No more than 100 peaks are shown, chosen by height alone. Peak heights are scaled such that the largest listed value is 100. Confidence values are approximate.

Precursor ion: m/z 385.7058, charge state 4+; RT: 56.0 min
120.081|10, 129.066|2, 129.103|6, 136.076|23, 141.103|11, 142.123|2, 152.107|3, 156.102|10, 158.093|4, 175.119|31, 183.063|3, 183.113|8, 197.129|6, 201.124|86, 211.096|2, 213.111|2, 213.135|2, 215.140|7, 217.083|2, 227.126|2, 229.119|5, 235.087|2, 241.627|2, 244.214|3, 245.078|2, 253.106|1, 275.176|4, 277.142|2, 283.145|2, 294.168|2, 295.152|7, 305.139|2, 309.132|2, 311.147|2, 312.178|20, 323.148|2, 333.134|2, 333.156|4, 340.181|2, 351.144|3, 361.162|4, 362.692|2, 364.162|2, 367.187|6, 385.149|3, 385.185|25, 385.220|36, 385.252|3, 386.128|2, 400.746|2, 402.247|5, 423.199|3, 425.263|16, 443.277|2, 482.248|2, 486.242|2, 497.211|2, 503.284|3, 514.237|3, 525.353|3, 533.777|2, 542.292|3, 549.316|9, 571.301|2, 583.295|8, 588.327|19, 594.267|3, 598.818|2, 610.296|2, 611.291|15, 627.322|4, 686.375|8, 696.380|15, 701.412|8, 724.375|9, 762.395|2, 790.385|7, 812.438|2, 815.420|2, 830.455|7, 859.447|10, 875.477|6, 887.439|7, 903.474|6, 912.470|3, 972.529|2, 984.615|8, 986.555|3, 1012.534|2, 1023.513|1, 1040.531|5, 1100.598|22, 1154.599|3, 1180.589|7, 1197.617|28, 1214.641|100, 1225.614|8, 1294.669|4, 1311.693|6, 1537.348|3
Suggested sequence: DLPNNRELYIHR 99%
Modified residues: none
Mass error: -0.8 ppm
Bonds covered: 10 of 11
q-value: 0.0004
From protein: Eukaryotic initiation factor 4A-III (EIF4A3, P38919)
Residues: 353-364
Observed mass: 1538.794 Da
Peak identities:
1214.641 → y9
201.124 → a2
175.119 → y1
1197.617 → y9-NH3
136.076 → immonium Y
1100.598 → y8
312.178 → y2
588.327 → y4
425.263 → y3
611.291 → internal-PNNRE
724.375 → internal-PNNREL
701.412 → y5
295.152 → y2-NH3
830.455 → y6
1311.693 → y10
229.119 → b2
158.093 → y1-NH3
1294.669 → y10-NH3
986.555 → y7
514.237 → internal-NNRE
542.292 → y8-NH3^2
598.818 → y9-H2O^2
213.135 → y3^2
294.168 → y2-H2O
812.438 → y6-H2O
571.301 → y4-NH3
482.248 → internal-PNNR

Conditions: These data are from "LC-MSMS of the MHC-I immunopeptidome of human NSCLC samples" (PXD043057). The sample originates from Homo sapiens. Recorded for this sample: material: lung tumor tissue; clinical group: non-small cell lung carcinoma; extract: MHC class I immunoprecipitation (W6/32), eluted peptides. Enzyme field: none; sample not digested. Spectrometer: orbitrap.